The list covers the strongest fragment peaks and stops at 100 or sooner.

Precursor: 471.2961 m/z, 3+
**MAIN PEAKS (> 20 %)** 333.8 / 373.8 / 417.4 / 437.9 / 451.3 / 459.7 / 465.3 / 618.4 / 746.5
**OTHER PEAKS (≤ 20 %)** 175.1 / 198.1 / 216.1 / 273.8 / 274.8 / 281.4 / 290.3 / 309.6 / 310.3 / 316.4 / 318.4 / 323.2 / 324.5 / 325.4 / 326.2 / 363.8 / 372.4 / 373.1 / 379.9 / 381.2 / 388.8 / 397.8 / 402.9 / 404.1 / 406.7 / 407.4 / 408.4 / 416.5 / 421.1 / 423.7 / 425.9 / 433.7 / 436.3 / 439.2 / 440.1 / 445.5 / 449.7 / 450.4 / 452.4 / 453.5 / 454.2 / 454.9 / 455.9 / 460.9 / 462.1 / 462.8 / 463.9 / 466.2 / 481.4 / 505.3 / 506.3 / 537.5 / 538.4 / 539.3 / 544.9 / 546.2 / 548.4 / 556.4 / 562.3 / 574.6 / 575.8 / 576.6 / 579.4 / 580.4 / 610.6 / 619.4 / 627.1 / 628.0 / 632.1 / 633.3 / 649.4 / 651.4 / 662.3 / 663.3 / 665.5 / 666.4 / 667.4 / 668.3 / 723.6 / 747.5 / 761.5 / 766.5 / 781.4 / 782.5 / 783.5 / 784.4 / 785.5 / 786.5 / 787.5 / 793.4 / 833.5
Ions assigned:
- y1 +K[+304.2071], 451.3
- y2 +Q, 579.4
- y2^2, 290.3
- y3 +S, 666.4
- y3^2, 333.8
- y4^2 +Q, 397.8
- b2 +[+304.2071]-SL, 505.3
- b3 +L, 618.4
- b4 +Q, 746.5
- b4^2, 373.8
- b5 +S, 833.5
- b5^2, 417.4
- b6^2 +Q, 481.4
- y4-H2O^2, 388.8
- b5-H2O^2, 408.4
- parent-H2O^3, 465.3
- y1 M+1, 452.4
- b2 M+1, 506.3
- y2 M+1, 580.4
- b3 M+1, 619.4
- y3 M+1, 667.4
- b4 M+1, 747.5
Best match: [+304.2071]-SLLQSQK[+304.2071], probability 95%
Modified residues: a TMTpro tag on the N-terminus and a TMTpro tag on K7; Formula: C50[13C]14H112N12[15N]4O18; Precursor mass error: -1.9 ppm; Explained intensity: 51%; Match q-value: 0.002; Protein: A-kinase anchor protein 11 (AKAP11, Q9UKA4); Protein's organism: Homo sapiens; Observed mass: 1410.866 Da

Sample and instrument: Sample species: Homo sapiens. Recorded for this sample: strain: HEK293A; material: cells; extract: streptavidin pulldown of biotinylated proteins; multiplexed conditions: Galphaq(Q209L)-TurboID, Galphaq(wild type)-TurboID, TurboID-CaaX control. enzyme=trypsin. Acquired on Orbitrap Fusion with CID. Fragment tolerance: 0.5 m/z.